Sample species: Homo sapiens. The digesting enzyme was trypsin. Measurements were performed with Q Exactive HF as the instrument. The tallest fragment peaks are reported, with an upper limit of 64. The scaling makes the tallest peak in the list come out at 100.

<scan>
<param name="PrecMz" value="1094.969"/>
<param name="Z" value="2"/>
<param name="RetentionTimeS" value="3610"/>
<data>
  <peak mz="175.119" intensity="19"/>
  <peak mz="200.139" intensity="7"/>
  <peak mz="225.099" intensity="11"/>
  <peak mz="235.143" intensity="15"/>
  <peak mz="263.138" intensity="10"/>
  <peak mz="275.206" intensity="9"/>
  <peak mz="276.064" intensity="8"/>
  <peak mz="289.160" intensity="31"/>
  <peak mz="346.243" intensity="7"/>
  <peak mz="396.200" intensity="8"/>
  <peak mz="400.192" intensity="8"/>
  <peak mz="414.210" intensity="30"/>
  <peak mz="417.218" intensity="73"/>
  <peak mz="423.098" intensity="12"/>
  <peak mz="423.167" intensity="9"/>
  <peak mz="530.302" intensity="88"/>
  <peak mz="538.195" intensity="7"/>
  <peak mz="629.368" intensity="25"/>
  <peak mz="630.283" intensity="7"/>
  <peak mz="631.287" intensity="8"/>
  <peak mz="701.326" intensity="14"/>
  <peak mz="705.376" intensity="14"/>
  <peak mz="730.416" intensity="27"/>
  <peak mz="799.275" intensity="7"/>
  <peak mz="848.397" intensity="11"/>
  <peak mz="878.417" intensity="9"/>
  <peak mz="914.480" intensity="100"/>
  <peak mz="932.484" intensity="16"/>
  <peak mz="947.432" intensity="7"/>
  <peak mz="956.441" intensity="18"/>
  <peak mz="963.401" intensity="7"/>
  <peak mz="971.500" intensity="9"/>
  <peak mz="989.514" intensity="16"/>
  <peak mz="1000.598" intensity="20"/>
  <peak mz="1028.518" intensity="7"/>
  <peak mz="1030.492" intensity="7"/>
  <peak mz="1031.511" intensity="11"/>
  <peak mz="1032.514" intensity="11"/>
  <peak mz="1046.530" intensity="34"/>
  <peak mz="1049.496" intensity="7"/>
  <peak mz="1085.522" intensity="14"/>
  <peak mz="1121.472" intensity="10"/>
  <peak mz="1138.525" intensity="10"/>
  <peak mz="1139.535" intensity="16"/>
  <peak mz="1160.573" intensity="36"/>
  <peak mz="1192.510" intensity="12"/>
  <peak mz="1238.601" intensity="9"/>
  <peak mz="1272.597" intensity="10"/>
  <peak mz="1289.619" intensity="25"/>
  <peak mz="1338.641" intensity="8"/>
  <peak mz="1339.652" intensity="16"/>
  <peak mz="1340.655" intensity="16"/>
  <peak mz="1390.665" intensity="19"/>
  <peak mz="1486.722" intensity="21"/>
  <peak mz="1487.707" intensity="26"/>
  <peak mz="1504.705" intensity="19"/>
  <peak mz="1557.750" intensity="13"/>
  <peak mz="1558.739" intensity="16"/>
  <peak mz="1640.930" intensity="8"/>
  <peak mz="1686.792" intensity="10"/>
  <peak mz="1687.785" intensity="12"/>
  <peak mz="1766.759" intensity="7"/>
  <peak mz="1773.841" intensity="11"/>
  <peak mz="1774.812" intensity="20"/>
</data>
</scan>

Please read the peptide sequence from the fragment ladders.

At charge 2+, a precursor m/z of 1094.969 gives a neutral mass of 2187.923 Da.

The y ions, taken from the C-terminus, build up from water plus a proton (19.018):
y1 175.119: +156.101 = R
y2 289.160: +114.041 = N
y3 417.218: +128.058 = Q
y4 530.302: +113.084 = L/I
y5 629.368: +99.066 = V
y6 730.416: +101.048 = T
y ion 932.484: +202.068 = a mass that would fit A + M, or D + S
y ion 989.514: +57.030 = G
y ion 1046.530: +57.016 = G
y ion 1160.573: +114.043 = N
y ion 1289.619: +129.046 = E
y ion 1390.665: +101.046 = T
y ion 1504.705: +114.040 = N
y ion 1766.759: +262.054 = a mass that would fit D + M(+15.99)
Last y -> MH+ (whole peptide): 422.17 = a gap of unknown composition

b series, reading in from the N-terminus, initial value a proton (1.007):
b2 263.138: +262.131 = a mass that would fit V + Y
b3 423.167: +160.029 = C(+57.02)
b4 538.195: +115.028 = D
b6 799.275: +261.080 = a mass that would fit C(+57.02) + T, or M(+15.99) + N

Joining the ladders at b 538.195 and y 1504.705: 147.04 = M(+15.99)

These steps get as far as <gap 262.131>C[Carbamidomethyl]DM[Oxidation]NTENGG<gap 202.068>TVLQNR, leaving the gaps open. L = Leu or Ile.

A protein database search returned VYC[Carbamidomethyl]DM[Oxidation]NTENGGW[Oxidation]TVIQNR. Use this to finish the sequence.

The gap of 262.131 is VY, calculated 262.132.
The gap of 202.068 is W[Oxidation], calculated 202.074.
Total: 2187.931 Da calculated, 2187.923 Da from the precursor.

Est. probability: 0.90
Annotated peaks: y1 at 175.119, a2 at 235.143, b2 at 263.138, C[Carbamidomethyl]D internal at 276.064, y2 at 289.160, y3-NH3 at 400.192, y3 at 417.218, C[Carbamidomethyl]DM[Oxidation] internal at 423.098, b3 at 423.167, y4 at 530.302, b4 at 538.195, y5 at 629.368, y6 at 730.416, b6 at 799.275, y7-H2O at 914.480, y7 at 932.484, y8-H2O at 971.500, y8 at 989.514, y9-H2O at 1028.518, y9 at 1046.530, y10 at 1160.573, y11-NH3 at 1272.597, y11 at 1289.619, y12 at 1390.665, y13 at 1504.705, y15 at 1766.759